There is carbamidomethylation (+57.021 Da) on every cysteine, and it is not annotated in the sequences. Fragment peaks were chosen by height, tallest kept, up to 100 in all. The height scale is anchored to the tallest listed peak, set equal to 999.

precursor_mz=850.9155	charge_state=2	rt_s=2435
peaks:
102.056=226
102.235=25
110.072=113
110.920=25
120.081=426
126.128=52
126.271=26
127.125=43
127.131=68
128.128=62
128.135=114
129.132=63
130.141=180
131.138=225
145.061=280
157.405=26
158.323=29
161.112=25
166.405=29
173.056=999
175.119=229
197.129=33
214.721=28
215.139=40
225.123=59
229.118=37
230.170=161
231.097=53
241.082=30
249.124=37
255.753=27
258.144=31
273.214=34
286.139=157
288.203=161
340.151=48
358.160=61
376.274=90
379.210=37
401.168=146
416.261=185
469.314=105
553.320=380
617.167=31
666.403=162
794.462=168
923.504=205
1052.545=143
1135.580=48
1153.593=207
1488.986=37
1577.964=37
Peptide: [+43.0058]-ELDFTEEQIHQIR
Est. probability: 99%
Alternatives: none found
Modified residues: carbamylation on the N-terminus
Molecular formula: C73H113N21O26
Calculated monoisotopic mass: 1699.8166 Da
Mass error: -0.1 ppm
Explained intensity: 71%
Bond coverage: 12 of 12
Measured neutral mass: 1699.816 Da
Assignments:
173.056: b1
120.081: Imm-F
553.320: y4
145.061: a1
175.119: y1
102.056: Imm-E
1153.593: y9
923.504: y7
416.261: y3
794.462: y6
666.403: y5
288.203: y2
286.139: b2
401.168: b3
1052.545: y8
110.072: Imm-H
231.097: int TE
1135.580: y9-H2O
229.118: int LD
249.124: int FT
379.210: int QIH
258.144: a2

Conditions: The specimen is from Homo sapiens. Human lung cancer cell line U1810 was transfected with a miR-372-3p mimic (AAGUGC seed motif) or a control siRNA, in biological triplicate. Proteome changes were measured by TMT-10plex labelling with HiRIEF fractionation to find targets of AAGUGC-microRNAs. Recorded for this sample: strain: U1810; material: lung cancer cell line cells; time: 32 h after transfection; method: TMT-10plex, HiRIEF, Q Exactive. Protease used: trypsin. Precursors were fragmented using HCD.